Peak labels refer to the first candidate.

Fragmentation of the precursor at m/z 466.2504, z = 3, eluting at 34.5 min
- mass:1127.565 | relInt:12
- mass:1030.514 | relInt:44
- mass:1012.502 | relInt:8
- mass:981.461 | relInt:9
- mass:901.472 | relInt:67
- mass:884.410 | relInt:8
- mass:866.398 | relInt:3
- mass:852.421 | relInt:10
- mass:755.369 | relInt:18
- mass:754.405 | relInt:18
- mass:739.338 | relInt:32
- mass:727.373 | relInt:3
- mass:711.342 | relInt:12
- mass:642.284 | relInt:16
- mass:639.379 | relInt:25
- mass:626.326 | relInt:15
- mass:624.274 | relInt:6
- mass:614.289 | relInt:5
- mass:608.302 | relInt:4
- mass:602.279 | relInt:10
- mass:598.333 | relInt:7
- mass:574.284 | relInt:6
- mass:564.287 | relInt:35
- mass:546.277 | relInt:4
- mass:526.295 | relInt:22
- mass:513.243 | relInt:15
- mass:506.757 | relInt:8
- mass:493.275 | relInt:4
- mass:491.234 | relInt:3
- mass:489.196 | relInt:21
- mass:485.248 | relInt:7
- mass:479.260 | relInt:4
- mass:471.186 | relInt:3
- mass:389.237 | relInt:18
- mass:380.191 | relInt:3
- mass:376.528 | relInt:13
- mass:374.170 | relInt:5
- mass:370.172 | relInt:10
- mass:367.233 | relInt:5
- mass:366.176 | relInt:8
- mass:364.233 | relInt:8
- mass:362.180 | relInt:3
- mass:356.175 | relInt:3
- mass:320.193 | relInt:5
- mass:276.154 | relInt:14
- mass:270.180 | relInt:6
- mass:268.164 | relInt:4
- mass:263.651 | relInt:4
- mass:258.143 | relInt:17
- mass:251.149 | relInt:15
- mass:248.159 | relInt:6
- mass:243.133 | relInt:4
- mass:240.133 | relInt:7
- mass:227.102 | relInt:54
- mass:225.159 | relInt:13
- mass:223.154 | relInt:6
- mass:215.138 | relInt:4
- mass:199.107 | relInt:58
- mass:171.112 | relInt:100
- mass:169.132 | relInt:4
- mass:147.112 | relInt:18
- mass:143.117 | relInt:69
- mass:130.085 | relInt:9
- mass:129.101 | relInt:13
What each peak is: y1 (147.112); y2 (276.154); y3 (389.237); y4 (526.295); y4^2 (263.651); y5 (639.379); y5^2 (320.193); y6 (754.405); y7 (901.472); y8 (1030.514); y9 (1127.565); y9^2 (564.287); y9^3 (376.528); b2 (171.112); b3 (270.180); b4 (367.233); y1-H2O (129.101); y1-NH3 (130.085); y2-H2O (258.143); y8-H2O (1012.502); y8-H2O^2 (506.757); a2 (143.117); int(PE-CO) (199.107); int(IE-CO) (215.138); int(LH-CO) (223.154); int(PE) (227.102); int(IE) (243.133); int(LH) (251.149); int(AVP) (268.164); int(HIE-H2O) (362.180); int(LHI) (364.233); int(DLH) (366.176); int(PEF) (374.170); int(HIE) (380.191); int(DLHI) (479.260); int(PEFD) (489.196); int(LHIE) (493.275); int(FDLH) (513.243); int(PEFDL) (602.279); int(PEFDLH) (739.338)
Potential peptides:
1. VAVPEFDLHIEK [confident]
Mods: none
Elemental formula: C65H101N15O19
Calculated monoisotopic mass: 1395.7398 Da
Precursor mass error: -7.5 ppm
Protein: Smr domain-containing protein (Fjoh_2509, A5FGY8)
Residues: 87-98
Species: Flavobacterium johnsoniae
Observed mass: 1395.729 Da
Specificity: one end was not made by the enzyme
Order taken from the database: V1-A2

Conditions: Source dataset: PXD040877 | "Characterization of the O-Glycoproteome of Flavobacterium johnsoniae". Sample organism: Flavobacterium johnsoniae UW101. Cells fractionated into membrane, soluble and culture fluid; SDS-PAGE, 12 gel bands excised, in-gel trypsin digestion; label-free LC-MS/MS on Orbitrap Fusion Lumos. Sample details: strain: UW101; material: soluble fraction; extract: SDS-PAGE gel bands, trypsin digest. The peptides result from digestion with trypsin. Instrument of acquisition: Orbitrap Fusion Lumos.